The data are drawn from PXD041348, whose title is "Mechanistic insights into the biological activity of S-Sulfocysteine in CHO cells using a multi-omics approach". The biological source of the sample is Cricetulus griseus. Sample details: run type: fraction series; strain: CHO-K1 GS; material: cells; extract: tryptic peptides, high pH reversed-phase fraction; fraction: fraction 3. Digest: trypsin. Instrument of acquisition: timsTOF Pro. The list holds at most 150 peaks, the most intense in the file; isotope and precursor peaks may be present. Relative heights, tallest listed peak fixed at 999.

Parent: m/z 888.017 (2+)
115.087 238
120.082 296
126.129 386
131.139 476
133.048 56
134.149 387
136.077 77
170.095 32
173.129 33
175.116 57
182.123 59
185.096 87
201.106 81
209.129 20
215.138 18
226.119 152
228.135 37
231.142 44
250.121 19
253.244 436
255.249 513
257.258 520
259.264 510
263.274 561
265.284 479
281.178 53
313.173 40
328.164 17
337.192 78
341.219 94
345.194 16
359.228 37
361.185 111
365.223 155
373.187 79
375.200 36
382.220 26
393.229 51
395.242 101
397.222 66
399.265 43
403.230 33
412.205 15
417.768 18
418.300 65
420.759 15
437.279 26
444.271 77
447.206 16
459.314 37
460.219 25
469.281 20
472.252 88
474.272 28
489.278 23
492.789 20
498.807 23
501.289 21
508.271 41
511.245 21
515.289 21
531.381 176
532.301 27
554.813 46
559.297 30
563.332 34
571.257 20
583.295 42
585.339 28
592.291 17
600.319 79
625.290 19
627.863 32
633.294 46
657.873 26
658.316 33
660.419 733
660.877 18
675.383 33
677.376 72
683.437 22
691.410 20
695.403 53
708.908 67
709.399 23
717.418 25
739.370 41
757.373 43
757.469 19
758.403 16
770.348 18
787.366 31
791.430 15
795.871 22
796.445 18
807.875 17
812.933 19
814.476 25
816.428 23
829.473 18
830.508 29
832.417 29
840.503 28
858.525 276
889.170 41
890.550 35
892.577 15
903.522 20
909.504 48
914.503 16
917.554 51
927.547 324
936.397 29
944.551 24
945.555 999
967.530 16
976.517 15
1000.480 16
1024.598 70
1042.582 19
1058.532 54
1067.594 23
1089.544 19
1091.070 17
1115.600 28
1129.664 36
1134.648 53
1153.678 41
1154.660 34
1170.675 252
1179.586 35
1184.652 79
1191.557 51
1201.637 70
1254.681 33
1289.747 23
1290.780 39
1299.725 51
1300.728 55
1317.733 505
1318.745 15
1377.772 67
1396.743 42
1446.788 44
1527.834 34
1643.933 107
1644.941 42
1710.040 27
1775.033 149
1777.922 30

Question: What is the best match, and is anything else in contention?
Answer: (tmtpro)-LIEPTSPQFVQVL, confident

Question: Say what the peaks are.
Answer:
  120.082 imm F
  126.129 tag reporter
  131.139 tag reporter
  134.149 tag reporter
  341.219 y3-H2O
  359.228 y3
  373.187 internal PQF
  375.200 internal QFV
  418.300 b1
  460.219 internal SPQF
  472.252 internal PQFV
  474.272 internal FVQV
  531.381 b2
  658.316 internal PTSPQF
  660.419 b3
  757.469 b4
  840.503 b5-H2O
  858.525 b5
  917.554 a6
  927.547 b6-H2O
  945.555 b6
  1024.598 b7-H2O
  1115.600 y10
  1170.675 b8
  1289.747 a9
  1299.725 b9-H2O
  1300.728 b9-H2O M+1
  1317.733 b9
  1318.745 b9 M+1
  1527.834 b11-NH3
  1643.933 b12
  1644.941 b12 M+1
  1775.033 p